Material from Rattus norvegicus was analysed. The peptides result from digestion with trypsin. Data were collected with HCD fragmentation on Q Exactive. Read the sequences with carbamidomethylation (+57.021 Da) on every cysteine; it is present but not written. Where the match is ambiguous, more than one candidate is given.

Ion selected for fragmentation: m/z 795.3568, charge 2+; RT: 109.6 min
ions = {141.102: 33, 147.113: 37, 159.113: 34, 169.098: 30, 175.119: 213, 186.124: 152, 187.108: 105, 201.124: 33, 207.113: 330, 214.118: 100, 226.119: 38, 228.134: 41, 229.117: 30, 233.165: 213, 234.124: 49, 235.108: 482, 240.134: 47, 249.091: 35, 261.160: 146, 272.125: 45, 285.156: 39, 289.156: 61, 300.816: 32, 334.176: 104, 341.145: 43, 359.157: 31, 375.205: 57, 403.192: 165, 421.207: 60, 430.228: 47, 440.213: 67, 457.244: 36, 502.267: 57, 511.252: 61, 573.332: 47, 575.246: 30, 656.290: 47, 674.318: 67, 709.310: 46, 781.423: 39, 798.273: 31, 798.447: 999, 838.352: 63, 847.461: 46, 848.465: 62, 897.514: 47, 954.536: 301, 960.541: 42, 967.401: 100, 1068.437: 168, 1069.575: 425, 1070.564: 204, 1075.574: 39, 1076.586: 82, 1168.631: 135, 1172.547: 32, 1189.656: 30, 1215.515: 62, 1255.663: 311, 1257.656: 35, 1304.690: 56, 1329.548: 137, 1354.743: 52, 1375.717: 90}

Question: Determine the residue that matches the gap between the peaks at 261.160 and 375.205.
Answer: The peaks are 114.045 apart, matching asparagine (N) with residue mass 114.043.

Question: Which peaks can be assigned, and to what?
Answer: 233.17 = a2; 175.12 = y1; 1068.44 = y8; 261.16 = b2; 1329.55 = y10; 967.40 = y7; 838.35 = y6; 1215.52 = y9; 375.21 = b3; 430.23 = y3-H2O; 709.31 = y5

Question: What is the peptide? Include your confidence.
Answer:
#1 FLNFTEECTSWR | 99%

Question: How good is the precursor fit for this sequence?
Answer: The calculated value is m/z 795.3563, and the resulting error is +0.6 ppm.